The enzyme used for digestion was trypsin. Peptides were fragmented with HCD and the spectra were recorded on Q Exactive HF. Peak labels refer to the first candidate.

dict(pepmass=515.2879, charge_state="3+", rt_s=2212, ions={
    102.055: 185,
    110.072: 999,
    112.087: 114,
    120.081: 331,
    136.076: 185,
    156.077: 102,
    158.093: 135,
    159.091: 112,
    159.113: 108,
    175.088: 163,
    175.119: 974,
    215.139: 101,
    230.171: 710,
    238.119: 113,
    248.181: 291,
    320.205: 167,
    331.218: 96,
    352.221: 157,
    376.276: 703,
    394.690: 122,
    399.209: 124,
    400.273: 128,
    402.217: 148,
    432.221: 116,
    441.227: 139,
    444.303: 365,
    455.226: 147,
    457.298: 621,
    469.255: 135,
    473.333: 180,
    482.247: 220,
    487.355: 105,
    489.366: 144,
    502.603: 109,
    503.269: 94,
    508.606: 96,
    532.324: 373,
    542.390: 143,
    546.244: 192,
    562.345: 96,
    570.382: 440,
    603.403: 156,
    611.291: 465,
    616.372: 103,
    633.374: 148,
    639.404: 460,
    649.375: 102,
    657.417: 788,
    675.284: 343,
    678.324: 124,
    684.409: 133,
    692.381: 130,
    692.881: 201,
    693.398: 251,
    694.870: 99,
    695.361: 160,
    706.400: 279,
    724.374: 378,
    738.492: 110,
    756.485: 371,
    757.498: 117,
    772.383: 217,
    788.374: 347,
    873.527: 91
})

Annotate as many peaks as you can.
{"y1 +R": 175.119, "y3 +SH": 399.209, "y4 +M[Oxidation]": 546.244, "y5 +E": 675.284, "y6 +L": 788.374, "y6^2": 394.690, "b2 +[TMT6plex]-GL": 400.273, "b3 +G": 457.298, "b4 +I": 570.382, "b5 +S": 657.417, "b6 +V": 756.485, "y1-17": 158.093, "y4-64": 482.247, "y5-64": 611.291, "y6-64": 724.374, "b5-18": 639.404, "a4": 542.390, "Imm-E": 102.055, "Imm-H": 110.072, "Imm-R-17": 112.087, "tag ion": 230.171}

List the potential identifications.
{"[TMT6plex]-GLGISVLEM[Oxidation]SHR": 0.99}

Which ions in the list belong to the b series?
b2, b3, b4, b5 and b6.